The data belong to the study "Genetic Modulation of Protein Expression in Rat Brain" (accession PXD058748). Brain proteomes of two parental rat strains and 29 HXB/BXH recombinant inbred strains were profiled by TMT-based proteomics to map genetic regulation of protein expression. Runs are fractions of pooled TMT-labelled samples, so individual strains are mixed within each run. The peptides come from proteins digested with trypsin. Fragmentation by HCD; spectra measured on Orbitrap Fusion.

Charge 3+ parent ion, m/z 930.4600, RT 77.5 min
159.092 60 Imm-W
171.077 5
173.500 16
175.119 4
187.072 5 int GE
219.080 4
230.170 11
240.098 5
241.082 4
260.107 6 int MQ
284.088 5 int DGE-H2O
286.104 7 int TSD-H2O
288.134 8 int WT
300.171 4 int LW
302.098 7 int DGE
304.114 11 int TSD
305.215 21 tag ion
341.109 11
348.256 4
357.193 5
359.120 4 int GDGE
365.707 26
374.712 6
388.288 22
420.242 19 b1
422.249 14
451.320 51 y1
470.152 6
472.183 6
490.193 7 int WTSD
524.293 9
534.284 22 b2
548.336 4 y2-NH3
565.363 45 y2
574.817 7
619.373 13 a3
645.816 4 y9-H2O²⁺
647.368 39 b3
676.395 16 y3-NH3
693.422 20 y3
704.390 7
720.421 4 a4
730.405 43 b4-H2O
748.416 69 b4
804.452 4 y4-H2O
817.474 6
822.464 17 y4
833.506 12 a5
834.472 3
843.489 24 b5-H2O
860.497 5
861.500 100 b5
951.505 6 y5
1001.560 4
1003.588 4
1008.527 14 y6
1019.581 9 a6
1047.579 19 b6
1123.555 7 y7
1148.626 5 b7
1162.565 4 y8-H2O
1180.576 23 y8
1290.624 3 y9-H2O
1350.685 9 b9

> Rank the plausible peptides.
[TMTpro]-DNLTLWTSDMQGDGEEQNK[TMTpro]
Confidence: 99%

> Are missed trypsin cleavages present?
No missed cleavages.

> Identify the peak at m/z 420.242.
The identity of the m/z 420.242 peak is b1: the first residue (D), charge 1+.

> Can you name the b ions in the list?
b1, b2, b3, b4, b5, b6, b7 and b9.